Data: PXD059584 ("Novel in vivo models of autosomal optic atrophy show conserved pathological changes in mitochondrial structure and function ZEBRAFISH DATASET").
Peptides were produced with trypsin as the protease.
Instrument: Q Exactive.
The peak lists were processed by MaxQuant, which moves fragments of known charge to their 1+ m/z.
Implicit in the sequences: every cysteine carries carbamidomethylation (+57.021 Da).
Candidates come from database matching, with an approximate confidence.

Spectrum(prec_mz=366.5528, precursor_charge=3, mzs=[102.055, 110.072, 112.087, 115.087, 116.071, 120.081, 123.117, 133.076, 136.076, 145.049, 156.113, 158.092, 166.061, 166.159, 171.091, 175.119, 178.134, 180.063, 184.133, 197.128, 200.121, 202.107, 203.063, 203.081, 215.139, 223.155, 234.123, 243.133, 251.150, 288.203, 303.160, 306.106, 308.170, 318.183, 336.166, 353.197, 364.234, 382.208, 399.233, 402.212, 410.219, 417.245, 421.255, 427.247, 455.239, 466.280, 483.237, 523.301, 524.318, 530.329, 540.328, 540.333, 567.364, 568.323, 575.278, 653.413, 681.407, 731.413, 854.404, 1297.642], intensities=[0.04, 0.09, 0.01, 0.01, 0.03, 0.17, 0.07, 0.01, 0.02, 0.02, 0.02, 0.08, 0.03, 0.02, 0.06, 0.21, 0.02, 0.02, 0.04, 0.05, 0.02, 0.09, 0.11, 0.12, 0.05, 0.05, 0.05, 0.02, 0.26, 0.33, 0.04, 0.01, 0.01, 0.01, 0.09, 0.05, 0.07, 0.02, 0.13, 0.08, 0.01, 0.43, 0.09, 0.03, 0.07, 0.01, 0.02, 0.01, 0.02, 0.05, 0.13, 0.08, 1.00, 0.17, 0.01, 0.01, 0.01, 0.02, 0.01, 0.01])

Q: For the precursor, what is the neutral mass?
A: The m/z less the proton mass (1.00728), all multiplied by 3, is 1096.637 Da.

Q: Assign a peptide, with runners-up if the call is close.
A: LHIGFIEIR - 0.90

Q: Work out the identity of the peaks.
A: 102.055 Imm-E; 110.072 Imm-H; 112.087 Imm-R-17; 120.081 Imm-F; 158.092 y1-17; 175.119 y1; 200.121 y3-18^2; 215.139 internal IE-28; 223.155 a2; 243.133 internal IE; 251.150 b2; 288.203 y2; 308.170 internal HIG; 318.183 internal IGF; 364.234 b3; 399.233 y3-18; 417.245 y3; 421.255 b4; 455.239 internal HIGF; 530.329 y4; 540.328 a5; 568.323 b5; 653.413 a6; 681.407 b6

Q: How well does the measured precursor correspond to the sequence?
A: Taking 366.5537 as the calculated m/z, the error equals -2.5 ppm.

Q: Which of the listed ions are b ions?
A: b2, b3, b4, b5 and b6.

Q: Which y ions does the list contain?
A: y1, y2, y3 and y4.